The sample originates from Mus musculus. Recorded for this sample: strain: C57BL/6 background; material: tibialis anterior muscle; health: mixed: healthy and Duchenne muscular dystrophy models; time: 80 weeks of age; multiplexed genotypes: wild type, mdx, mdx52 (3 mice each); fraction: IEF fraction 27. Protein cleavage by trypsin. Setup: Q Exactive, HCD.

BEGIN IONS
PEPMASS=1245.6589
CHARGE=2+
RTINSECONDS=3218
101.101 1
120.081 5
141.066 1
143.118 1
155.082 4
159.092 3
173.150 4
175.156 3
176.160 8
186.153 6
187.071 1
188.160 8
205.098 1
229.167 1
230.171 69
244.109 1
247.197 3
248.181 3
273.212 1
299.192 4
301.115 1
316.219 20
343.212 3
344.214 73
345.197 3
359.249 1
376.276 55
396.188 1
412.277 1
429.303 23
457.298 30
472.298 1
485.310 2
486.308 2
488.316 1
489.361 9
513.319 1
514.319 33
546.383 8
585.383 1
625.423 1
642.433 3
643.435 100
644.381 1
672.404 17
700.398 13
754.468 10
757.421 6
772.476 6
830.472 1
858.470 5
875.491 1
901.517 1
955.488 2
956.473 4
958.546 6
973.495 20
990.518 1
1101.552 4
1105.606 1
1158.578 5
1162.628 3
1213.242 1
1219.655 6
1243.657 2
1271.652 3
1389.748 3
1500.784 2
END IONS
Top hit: [+229.1629]-NIGWGTDQGIGGFGEEPGIK[+229.1629] (prob. 99%)
Chemical formula: C106[13C]8H174N26[15N]2O34; Calculated monoisotopic mass: 2489.2956 Da; Precursor error: +3.1 ppm; Matched intensity: 89%; Bonds covered: 19 of 19; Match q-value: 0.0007; Species: Mus musculus; Precursor neutral mass: 2489.303 Da; Residues whose order the peaks leave open: none
Fragment matches:
376.276	y1
489.361	y2
546.383	y3
643.435	y4
772.476	y5
901.517	y6
958.546	y7
1105.606	y8
1162.628	y9
1219.655	y10
1389.748	y12
344.214	b1
457.298	b2
514.319	b3
700.398	b4
757.421	b5
858.470	b6
973.495	b7
1101.552	b8
1158.578	b9
1271.652	b10
359.249	y1-NH3
625.423	y4-H2O
754.468	y5-H2O
1500.784	y13-NH3
955.488	b7-H2O
956.473	b7-NH3
316.219	a1
429.303	a2
672.404	a4
830.472	a6
1243.657	a10
155.082	internal PG
187.071	internal GE
205.098	internal GF
244.109	internal GW
301.115	internal DQG
120.081	immonium F
159.092	immonium W
230.171	tag ion